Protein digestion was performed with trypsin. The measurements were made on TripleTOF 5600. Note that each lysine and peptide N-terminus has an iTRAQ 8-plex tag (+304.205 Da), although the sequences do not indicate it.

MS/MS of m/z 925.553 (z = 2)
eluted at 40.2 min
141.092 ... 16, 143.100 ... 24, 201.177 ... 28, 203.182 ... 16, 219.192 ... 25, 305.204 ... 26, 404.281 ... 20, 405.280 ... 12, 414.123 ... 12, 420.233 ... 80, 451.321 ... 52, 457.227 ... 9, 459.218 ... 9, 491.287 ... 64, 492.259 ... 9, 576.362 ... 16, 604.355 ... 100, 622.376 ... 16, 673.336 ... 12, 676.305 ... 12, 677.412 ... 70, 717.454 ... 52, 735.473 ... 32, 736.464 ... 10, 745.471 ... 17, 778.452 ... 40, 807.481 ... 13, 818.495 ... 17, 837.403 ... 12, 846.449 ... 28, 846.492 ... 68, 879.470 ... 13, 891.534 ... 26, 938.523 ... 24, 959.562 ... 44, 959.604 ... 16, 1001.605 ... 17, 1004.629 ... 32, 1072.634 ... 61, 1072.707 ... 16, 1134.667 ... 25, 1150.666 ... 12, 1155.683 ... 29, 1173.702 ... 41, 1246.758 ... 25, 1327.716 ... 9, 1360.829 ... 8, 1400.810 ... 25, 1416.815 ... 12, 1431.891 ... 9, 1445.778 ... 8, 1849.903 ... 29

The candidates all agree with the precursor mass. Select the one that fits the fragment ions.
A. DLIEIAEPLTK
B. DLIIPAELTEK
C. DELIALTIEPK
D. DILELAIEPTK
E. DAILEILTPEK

DAILEILTPEK (E).

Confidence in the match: 99%
Peak identities:
b1 420.233
y1 451.321
a3 576.362
b3 604.355
y3 677.412
b4 717.454
y4 778.452
a5 818.495
b5 846.492
y5 891.534
b6 959.562
y6 1004.629
b7 1072.634
b8-H2O 1155.683
b8 1173.702
y8 1246.758